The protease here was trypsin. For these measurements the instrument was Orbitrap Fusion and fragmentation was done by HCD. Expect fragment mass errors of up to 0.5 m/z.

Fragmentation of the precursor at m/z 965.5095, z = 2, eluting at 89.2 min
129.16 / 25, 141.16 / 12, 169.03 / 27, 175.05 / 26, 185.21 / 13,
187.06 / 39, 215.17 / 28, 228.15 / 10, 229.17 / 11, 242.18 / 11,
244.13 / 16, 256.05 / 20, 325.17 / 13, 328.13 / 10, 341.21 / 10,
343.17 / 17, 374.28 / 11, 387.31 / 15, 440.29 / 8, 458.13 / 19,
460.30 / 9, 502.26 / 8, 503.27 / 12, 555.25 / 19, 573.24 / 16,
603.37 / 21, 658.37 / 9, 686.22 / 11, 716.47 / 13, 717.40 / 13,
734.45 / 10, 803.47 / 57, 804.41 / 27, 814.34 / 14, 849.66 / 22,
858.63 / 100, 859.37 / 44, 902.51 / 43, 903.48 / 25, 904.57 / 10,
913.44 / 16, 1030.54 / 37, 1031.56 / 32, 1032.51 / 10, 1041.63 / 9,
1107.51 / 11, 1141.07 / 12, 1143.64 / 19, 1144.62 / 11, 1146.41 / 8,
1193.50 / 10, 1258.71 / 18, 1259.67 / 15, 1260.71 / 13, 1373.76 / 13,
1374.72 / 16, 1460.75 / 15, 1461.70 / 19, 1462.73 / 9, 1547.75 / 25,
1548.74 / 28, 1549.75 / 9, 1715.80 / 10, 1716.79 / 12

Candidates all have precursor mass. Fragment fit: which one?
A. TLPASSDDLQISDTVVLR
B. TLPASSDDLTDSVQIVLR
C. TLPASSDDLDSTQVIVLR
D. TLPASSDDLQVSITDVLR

The answer is D, TLPASSDDLQVSITDVLR.

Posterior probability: 99%
Fragment annotation: 858.63 -> y16++ | 803.47 -> y7+ | 902.51 -> y8+ | 187.06 -> a2+ | 1030.54 -> y9+ | 1548.74 -> y14+ isotope | 215.17 -> b2+ | 804.41 -> y7+ isotope | 175.05 -> y1+ | 903.48 -> y8+ isotope | 1547.75 -> y14+ | 603.37 -> y5+ | 1143.64 -> y10+ | 1258.71 -> y11+ | 387.31 -> y3+ | 1460.75 -> y13+ | 1259.67 -> y11+ isotope | 1373.76 -> y12+ | 716.47 -> y6+ | 1716.79 -> y16+ isotope | 1144.62 -> y10+ isotope | 1715.80 -> y16+ | 502.26 -> y4+